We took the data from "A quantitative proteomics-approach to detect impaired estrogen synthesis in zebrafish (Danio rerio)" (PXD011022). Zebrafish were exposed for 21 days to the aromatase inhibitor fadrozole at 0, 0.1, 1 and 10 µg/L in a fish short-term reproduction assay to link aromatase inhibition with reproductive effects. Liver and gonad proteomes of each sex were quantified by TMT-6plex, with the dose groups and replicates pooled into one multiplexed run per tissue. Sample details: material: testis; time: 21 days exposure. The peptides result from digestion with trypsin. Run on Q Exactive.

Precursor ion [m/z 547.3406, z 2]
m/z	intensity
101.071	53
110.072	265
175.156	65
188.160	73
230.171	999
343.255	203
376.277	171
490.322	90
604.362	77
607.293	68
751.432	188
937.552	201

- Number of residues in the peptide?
  The peptide is 7 residues long.

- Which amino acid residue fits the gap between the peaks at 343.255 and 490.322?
  The step is 147.067; phenylalanine (F) has residue mass 147.068 and matches it.

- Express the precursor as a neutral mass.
  It comes to 1092.667 Da, via (m/z − 1.00728) × 2.

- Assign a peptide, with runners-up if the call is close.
  [TMT6plex]-LFGGGGK[TMT6plex] (99%)

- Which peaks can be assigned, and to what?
  y1 +K[TMT6plex] at 376.277, y6 at 751.432, b1 +[TMT6plex]-L at 343.255, b2 +F at 490.322, b4 +GG at 604.362, whole tag at 230.171

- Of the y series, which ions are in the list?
  y1 and y6.

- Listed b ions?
  b1, b2 and b4.

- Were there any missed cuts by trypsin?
  Missed sites: 0.